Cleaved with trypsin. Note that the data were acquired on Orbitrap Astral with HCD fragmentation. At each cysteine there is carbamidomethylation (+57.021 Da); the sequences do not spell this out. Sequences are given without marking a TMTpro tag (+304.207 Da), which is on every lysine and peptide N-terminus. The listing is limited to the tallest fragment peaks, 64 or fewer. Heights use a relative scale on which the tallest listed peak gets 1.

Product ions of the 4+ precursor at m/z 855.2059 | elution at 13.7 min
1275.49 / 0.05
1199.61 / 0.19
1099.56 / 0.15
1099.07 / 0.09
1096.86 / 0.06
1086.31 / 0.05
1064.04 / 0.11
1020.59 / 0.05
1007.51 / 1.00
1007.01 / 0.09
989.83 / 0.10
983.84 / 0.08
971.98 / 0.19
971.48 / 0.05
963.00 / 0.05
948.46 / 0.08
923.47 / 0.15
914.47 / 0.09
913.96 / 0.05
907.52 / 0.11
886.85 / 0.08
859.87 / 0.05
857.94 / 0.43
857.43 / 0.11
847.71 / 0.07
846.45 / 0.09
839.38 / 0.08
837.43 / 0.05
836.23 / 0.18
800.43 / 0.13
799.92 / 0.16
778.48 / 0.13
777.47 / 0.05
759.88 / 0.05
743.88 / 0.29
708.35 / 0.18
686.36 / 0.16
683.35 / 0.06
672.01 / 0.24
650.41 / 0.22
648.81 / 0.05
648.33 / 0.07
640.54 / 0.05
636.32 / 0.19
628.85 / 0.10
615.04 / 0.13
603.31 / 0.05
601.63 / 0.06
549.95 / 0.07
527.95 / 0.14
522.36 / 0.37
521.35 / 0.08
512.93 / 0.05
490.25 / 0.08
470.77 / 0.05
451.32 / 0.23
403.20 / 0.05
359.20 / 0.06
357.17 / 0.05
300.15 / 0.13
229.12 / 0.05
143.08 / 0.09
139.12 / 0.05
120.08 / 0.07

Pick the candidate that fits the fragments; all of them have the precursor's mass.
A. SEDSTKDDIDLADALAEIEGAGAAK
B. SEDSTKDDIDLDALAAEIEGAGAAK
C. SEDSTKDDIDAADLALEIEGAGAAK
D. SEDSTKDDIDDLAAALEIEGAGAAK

SEDSTKDDIDLDALAAEIEGAGAAK, option B.

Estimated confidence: high
What each peak is: 451.32: y1; 522.36: y2; 650.41: y4; 778.48: y6; 907.52: y7; 1020.59: y8; 636.32: b3; 628.85: b6^2+; 686.36: b7^2+; 743.88: b8^2+; 800.43: b9^2+; 857.94: b10^2+; 914.47: b11^2+; 971.98: b12^2+; 1007.51: b13^2+; 1064.04: b14^2+; 1099.56: b15^2+; 1199.61: b17^2+; 963.00: b12-H2O^2+; 143.08: AA internal; 229.12: DI internal; 300.15: LDA internal